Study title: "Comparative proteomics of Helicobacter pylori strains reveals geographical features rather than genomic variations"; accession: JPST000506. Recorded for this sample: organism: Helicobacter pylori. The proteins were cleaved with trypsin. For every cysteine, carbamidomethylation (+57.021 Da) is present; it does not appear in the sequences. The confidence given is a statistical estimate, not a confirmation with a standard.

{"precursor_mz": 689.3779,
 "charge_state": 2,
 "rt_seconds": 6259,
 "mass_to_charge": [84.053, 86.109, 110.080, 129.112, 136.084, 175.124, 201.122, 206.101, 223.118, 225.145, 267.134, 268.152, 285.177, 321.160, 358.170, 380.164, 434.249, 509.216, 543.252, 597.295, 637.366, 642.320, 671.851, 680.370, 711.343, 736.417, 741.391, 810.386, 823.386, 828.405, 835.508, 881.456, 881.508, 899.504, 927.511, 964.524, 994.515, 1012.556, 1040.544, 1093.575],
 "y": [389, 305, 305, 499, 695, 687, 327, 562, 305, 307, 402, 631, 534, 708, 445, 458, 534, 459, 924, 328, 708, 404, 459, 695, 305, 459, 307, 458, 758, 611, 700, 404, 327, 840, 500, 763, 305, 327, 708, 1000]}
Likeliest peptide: QREEVVSVLYR
ID confidence: 99%
Next best: n/a
Modifications: none
Molecular formula: C60H100N18O19
Monoisotopic mass: 1376.7412 Da
Share of listed intensity explained: 31%
Cleavages seen: 5 of 10
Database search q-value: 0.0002
From protein: Ferric uptake regulation protein (fur, O25671)
Residues: 28-38
Fragment annotation: 129.112 = immonium R; 321.160 = y2-NH3; 543.252 = b4; 637.366 = y5; 642.320 = b5; 680.370 = p-H2O++; 741.391 = b6; 828.405 = b7; 835.508 = y7; 1093.575 = y9